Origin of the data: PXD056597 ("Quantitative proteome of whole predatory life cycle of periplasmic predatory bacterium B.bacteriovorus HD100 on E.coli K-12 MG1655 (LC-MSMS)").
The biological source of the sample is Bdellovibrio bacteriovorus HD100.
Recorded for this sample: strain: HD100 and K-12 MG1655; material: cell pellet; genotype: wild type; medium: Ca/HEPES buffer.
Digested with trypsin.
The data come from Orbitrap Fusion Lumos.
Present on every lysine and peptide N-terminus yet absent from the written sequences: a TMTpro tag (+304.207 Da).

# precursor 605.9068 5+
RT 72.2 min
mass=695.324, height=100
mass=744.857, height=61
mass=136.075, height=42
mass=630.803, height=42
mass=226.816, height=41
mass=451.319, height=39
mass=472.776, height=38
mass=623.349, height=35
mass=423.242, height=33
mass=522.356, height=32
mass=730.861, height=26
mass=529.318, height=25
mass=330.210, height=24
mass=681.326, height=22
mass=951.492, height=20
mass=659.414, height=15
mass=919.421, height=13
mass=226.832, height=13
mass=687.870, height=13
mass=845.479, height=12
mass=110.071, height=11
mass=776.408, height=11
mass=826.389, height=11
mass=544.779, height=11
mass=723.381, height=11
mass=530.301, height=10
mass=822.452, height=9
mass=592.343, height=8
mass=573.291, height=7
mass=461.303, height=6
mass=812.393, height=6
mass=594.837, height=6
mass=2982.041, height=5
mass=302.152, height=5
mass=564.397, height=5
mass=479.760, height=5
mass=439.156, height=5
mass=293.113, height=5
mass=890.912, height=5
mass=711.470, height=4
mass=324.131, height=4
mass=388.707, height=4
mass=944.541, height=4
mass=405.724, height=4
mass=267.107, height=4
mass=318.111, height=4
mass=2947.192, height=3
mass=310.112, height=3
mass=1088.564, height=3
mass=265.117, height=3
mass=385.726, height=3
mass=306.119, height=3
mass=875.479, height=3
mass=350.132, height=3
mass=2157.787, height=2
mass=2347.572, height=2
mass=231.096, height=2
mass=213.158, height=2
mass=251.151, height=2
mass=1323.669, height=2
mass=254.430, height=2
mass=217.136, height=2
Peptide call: GVMMVEHGDEVYEGMIVGEHAK, very strong
Modifications: only the fixed ones
Chemical formula: C119[13C]14H211N29[15N]4O40S3
Calculated monoisotopic mass: 3024.5004 Da
Error: -0.9 ppm
Explained intensity: 79%
Cleavages seen: 19 of 21
Protein match: Large ribosomal subunit assembly factor BipA (typA, Q6MRF0)
Observed mass: 3024.498 Da
Residues whose order the peaks leave open: G1-V2, G18-E19
Annotated peaks: H immonium = 110.071, Y immonium = 136.075, internal IV = 213.158, internal YE-CO = 265.117, internal EH = 267.107, internal YE = 293.113, internal GMI = 302.152, internal EHG-H2O = 306.119, internal HGD = 310.112, internal EGM = 318.111, internal EHG = 324.131, y3++ = 330.210, internal YEG = 350.132, y4-H2O++ = 385.726, y5++ = 423.242, internal EHGD = 439.156, y1 = 451.319, b2 = 461.303, y6++ = 472.776, y2 = 522.356, y7++ = 529.318, b7++ = 544.779, b8++ = 573.291, b3 = 592.343, y8++ = 594.837, y9++ = 623.349, b9++ = 630.803, y3 = 659.414, y10++ = 687.870, b10++ = 695.324, b4 = 723.381, b11++ = 744.857, b5 = 822.452, b12++ = 826.389, y5 = 845.479, b13++ = 890.912, b14++ = 919.421, y6 = 944.541, b6 = 951.492